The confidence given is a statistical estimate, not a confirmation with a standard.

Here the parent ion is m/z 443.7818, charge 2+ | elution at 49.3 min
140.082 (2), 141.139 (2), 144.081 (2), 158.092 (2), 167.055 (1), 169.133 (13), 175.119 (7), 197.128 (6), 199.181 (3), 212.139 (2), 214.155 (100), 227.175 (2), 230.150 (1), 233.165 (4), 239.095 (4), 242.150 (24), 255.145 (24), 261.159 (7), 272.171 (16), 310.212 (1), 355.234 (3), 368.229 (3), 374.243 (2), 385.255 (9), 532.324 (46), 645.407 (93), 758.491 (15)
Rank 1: [Carbamidomethyl]-ALLFIPR
Posterior probability: 0.45
Other candidates: [Carbamidomethyl]-AILFLPR 0.45
These differ only by I and L, which have the same mass.
Neutral mass: 885.549 Da
Explained peaks (best match):
140.082 2 none
141.139 2 none
144.081 2 none
158.092 2 y1-17
167.055 1 none
169.133 13 none
175.119 7 y1
197.128 6 none
199.181 3 int LL-28
212.139 2 none
214.155 100 a2
227.175 2 int LL
230.150 1 none
233.165 4 int LF-28
239.095 4 none
242.150 24 b2
255.145 24 y2-17
261.159 7 int LF
272.171 16 y2
310.212 1 none
355.234 3 b3
368.229 3 y3-17
374.243 2 int LLF
385.255 9 y3
532.324 46 y4
645.407 93 y5
758.491 15 y6

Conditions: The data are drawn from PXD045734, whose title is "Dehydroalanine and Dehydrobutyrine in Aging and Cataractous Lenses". The specimen is from Homo sapiens. Conditions of this sample: material: lens fiber cells; extract: urea-insoluble fraction; lens region: outer nucleus. Proteolysis was carried out with trypsin. The fragmentation method was HCD, and the measurements were made on Q Exactive.